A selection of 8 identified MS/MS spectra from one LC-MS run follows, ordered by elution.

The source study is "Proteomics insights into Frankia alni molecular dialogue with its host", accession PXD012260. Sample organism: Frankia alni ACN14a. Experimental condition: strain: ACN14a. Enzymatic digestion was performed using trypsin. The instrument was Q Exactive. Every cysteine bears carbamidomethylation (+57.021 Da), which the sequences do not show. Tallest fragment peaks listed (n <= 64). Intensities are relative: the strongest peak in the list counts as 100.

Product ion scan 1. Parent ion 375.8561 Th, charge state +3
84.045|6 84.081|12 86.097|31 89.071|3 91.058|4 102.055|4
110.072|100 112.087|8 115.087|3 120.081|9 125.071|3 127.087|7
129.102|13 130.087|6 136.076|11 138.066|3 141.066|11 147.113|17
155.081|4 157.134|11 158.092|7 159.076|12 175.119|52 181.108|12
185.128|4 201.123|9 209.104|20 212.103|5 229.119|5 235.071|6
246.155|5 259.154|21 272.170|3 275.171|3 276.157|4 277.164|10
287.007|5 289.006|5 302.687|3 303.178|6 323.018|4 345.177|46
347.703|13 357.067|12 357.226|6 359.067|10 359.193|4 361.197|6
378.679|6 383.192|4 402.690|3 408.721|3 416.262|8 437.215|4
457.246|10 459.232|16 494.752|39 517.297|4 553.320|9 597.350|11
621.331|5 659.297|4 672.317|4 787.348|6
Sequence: HALDGDRWR
Confidence in the match: 99%
Not ruled out: -
Formula: C48H72N18O14; Share of listed intensity explained: 58%; Species: Frankia alni
Peak identities:
* 86.097 = imm. L/I
* 110.072 = imm. H
* 112.087 = imm. R-NH3
* 157.134 = int(AL-CO)
* 158.092 = y1-NH3
* 175.119 = y1
* 181.108 = a2
* 185.128 = int(AL)
* 201.123 = int(LD-CO)
* 209.104 = b2
* 229.119 = int(LD)
* 259.154 = y3++
* 345.177 = y5++
* 361.197 = y2
* 402.690 = y6++
* 437.215 = b4
* 459.232 = y7++
* 494.752 = y8++
* 517.297 = y3
* 672.317 = y5-NH3
* 787.348 = y6-NH3

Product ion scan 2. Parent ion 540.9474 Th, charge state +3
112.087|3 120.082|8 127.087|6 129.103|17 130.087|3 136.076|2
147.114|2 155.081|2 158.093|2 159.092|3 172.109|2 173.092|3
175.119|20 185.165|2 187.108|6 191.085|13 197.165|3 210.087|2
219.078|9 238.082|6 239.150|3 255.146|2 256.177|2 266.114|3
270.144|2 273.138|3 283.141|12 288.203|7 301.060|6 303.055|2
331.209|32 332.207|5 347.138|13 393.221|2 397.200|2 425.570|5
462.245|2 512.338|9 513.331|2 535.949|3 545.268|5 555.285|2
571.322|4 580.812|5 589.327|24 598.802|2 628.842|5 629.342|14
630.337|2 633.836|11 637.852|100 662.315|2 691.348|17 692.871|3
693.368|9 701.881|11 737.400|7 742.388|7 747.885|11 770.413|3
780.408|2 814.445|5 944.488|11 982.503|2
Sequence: M(+15.99)AQPPGPRPVGADVGR
Confidence in the match: 90%
Not ruled out: -
Formula: C68H113N23O21S; Share of listed intensity explained: 59%; Species: Frankia alni
Peak identities:
* 112.087 = imm. R-NH3
* 155.081 = b2-CH4SO
* 158.093 = y1-NH3
* 175.119 = y1
* 191.085 = a2
* 219.078 = b2
* 283.141 = b3-CH4SO
* 331.209 = y3
* 347.138 = b3
* 425.570 = y13+++
* 580.812 = y12-NH3++
* 589.327 = y12++
* 628.842 = y13-H2O++
* 629.342 = y13-NH3++
* 637.852 = y13++
* 692.871 = y14-H2O++
* 693.368 = y14-NH3++
* 701.881 = y14++
* 737.400 = y15++
* 770.413 = y8

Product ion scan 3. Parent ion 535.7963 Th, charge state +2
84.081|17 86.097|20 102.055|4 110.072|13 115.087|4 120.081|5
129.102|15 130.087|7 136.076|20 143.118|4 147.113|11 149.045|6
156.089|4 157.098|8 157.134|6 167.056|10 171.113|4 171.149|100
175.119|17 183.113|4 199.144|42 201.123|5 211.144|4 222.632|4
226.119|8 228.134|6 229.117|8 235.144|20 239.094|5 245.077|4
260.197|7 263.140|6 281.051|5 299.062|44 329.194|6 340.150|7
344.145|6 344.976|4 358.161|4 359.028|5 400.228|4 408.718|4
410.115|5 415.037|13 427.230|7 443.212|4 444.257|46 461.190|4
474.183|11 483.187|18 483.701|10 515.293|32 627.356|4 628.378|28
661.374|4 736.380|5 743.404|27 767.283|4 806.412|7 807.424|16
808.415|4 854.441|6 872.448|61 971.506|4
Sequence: VVEDLAPATR
Confidence in the match: 99%
Not ruled out: -
Formula: C46H79N13O16; Share of listed intensity explained: 55%; Species: Frankia alni
Peak identities:
* 86.097 = imm. L/I
* 102.055 = imm. E
* 171.149 = a2
* 175.119 = y1
* 199.144 = b2
* 201.123 = int(VE-CO)
* 229.117 = int(VE)
* 245.077 = int(ED)
* 329.194 = y3-H2O
* 340.150 = int(EDL-H2O)
* 344.145 = int(VED)
* 358.161 = int(EDL)
* 427.230 = y4-NH3
* 443.212 = b4
* 444.257 = y4
* 515.293 = y5
* 628.378 = y6
* 743.404 = y7
* 854.441 = y8-H2O
* 872.448 = y8
* 971.506 = y9

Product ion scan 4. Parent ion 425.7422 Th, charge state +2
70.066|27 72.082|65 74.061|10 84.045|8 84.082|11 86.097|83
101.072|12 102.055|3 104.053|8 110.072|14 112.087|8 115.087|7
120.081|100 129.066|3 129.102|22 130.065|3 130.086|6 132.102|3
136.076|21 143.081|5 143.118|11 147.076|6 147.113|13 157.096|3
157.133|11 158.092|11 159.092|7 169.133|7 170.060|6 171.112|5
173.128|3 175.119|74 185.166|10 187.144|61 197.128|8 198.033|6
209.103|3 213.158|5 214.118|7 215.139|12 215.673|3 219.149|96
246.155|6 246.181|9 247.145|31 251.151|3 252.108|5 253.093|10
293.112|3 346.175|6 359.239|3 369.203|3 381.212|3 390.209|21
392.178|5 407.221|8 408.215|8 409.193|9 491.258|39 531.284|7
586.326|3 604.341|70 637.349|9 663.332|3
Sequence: FVLTGSAR
Confidence in the match: 99%
Not ruled out: -
Formula: C38H63N11O11; Share of listed intensity explained: 68%; Species: Frankia alni
Peak identities:
* 72.082 = imm. V
* 74.061 = imm. T
* 86.097 = imm. L/I
* 112.087 = imm. R-NH3
* 120.081 = imm. F
* 158.092 = y1-NH3
* 175.119 = y1
* 185.166 = int(VL-CO)
* 187.144 = int(LT-CO)
* 197.128 = int(LT-H2O)
* 213.158 = int(VL)
* 215.139 = int(LT)
* 219.149 = a2
* 246.155 = y2
* 247.145 = b2
* 390.209 = y4
* 491.258 = y5
* 586.326 = y6-H2O
* 604.341 = y6

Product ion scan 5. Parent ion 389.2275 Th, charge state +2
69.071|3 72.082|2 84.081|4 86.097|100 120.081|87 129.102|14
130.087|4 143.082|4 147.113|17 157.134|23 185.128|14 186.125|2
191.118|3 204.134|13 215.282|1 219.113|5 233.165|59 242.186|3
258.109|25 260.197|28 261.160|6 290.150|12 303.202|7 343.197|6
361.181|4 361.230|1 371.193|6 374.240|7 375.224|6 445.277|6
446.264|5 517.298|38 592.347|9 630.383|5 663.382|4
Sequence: FIAADLK
Confidence in the match: 99%
Not ruled out: -
Formula: C37H60N8O10; Share of listed intensity explained: 77%; Species: Frankia alni
Peak identities:
* 84.081 = imm. K-NH3
* 86.097 = imm. L/I
* 120.081 = imm. F
* 129.102 = y1-H2O
* 130.087 = y1-NH3
* 143.082 = int(AA)
* 147.113 = y1
* 233.165 = a2
* 242.186 = y2-H2O
* 258.109 = int(AAD)
* 260.197 = y2
* 261.160 = b2
* 371.193 = int(IAAD)
* 375.224 = y3
* 446.264 = y4
* 517.298 = y5
* 630.383 = y6
Probable second peptide in the scan: IAFAAVGK (2+), giving b2 185.128, y2 204.134, y3 303.202, y4 374.240, y5 445.277, y6 592.347, y7 663.382

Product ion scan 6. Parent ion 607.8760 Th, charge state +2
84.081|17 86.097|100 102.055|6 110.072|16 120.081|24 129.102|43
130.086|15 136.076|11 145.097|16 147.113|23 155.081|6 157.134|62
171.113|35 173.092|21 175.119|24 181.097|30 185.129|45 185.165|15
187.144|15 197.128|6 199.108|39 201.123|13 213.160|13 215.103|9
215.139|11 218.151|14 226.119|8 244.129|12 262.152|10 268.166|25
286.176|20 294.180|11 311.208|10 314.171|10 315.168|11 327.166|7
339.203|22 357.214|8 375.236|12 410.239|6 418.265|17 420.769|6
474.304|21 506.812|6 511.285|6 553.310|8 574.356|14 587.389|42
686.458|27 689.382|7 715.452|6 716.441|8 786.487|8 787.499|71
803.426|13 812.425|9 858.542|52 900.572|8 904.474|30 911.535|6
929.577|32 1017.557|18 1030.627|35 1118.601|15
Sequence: ALTAATVLVLSR
Confidence in the match: 99%
Not ruled out: -
Formula: C54H99N15O16; Share of listed intensity explained: 61%; Species: Frankia alni
Peak identities:
* 86.097 = imm. L/I
* 145.097 = int(TA-CO)
* 155.081 = int(TA-H2O)
* 157.134 = a2
* 173.092 = int(TA)
* 175.119 = y1
* 185.129 = b2
* 185.165 = int(VL-CO)
* 187.144 = int(LT-CO)
* 197.128 = int(LT-H2O)
* 201.123 = int(TV)
* 213.160 = int(VL)
* 215.139 = int(LT)
* 226.119 = int(TAA-H2O)
* 244.129 = int(TAA)
* 262.152 = y2
* 268.166 = b3-H2O
* 286.176 = b3
* 339.203 = b4-H2O
* 357.214 = b4
* 375.236 = y3
* 410.239 = b5-H2O
* 420.769 = y8-H2O++
* 474.304 = y4
* 506.812 = y10-H2O++
* 511.285 = b6-H2O
* 587.389 = y5
* 686.458 = y6
* 787.499 = y7
* 858.542 = y8
* 929.577 = y9
* 1030.627 = y10

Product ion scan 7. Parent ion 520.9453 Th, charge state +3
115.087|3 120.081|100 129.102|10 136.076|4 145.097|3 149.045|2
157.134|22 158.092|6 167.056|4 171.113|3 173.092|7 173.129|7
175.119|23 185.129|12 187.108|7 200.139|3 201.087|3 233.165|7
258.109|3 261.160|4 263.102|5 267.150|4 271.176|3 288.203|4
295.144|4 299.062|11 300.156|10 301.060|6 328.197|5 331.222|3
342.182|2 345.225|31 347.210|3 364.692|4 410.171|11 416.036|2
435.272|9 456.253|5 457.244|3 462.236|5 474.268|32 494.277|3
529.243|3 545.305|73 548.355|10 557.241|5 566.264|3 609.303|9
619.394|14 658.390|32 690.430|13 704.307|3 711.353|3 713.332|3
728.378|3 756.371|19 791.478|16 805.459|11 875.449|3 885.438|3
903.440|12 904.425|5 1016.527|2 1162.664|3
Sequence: AKFDFFFLAEGLR
Confidence in the match: 99%
Not ruled out: -
Formula: C77H109N17O18; Share of listed intensity explained: 76%; Species: Frankia alni
Peak identities:
* 120.081 = imm. F
* 157.134 = int(LA-CO)
* 158.092 = y1-NH3
* 171.113 = int(GL)
* 173.092 = int(AE-CO)
* 175.119 = y1
* 185.129 = int(LA)
* 200.139 = b2
* 201.087 = int(AE)
* 233.165 = int(FL-CO)
* 258.109 = int(AEG)
* 261.160 = int(FL)
* 263.102 = int(FD)
* 267.150 = int(FF-CO)
* 271.176 = y2-NH3
* 288.203 = y2
* 295.144 = int(FF)
* 300.156 = int(EGL)
* 328.197 = y3-NH3
* 345.225 = y3
* 347.210 = b3
* 410.171 = int(FDF)
* 456.253 = y4-H2O
* 457.244 = y4-NH3
* 462.236 = b4
* 474.268 = y4
* 545.305 = y5
* 557.241 = int(FDFF)
* 609.303 = b5
* 658.390 = y6
* 728.378 = a6
* 756.371 = b6
* 805.459 = y7
* 875.449 = a7
* 885.438 = b7-H2O
* 903.440 = b7
* 1016.527 = b8

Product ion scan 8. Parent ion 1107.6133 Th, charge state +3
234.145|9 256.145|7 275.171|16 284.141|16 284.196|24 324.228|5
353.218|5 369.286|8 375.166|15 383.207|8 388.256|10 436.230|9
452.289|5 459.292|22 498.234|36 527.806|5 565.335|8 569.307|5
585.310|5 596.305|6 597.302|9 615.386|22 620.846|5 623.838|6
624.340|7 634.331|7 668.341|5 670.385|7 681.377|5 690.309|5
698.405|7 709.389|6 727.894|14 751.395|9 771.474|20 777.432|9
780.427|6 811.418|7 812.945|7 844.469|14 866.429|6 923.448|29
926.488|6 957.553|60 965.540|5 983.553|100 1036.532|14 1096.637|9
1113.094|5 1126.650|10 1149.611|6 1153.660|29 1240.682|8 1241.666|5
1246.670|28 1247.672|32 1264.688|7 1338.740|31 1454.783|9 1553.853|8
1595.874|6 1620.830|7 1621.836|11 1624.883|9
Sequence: LQGHPTPILPWVDVATGSLGQGLPDGVGVALAGK
Confidence in the match: 90%
Not ruled out: -
Formula: C151H242N40O44; Share of listed intensity explained: 68%; Species: Frankia alni
Peak identities:
* 256.145 = int(PW-CO)
* 275.171 = y3
* 284.141 = int(PW)
* 284.196 = int(VAL)
* 324.228 = int(PIL)
* 383.207 = int(PWV)
* 388.256 = y4
* 436.230 = b4
* 459.292 = y5
* 498.234 = int(PWVD)
* 527.806 = b10++
* 597.302 = int(PWVDV)
* 615.386 = y7
* 620.846 = b11++
* 634.331 = b6
* 668.341 = int(PWVDVA)
* 670.385 = b12++
* 727.894 = b13++
* 771.474 = y9
* 777.432 = b14++
* 812.945 = b15++
* 844.469 = b8
* 926.488 = b18-H2O++
* 957.553 = b9
* 965.540 = y11-H2O
* 983.553 = y11
* 1096.637 = y12
* 1113.094 = b22++
* 1153.660 = y13
* 1240.682 = b11
* 1264.688 = y14-NH3
* 1338.740 = y15
* 1454.783 = b13
* 1553.853 = b14
* 1595.874 = y18
* 1624.883 = b15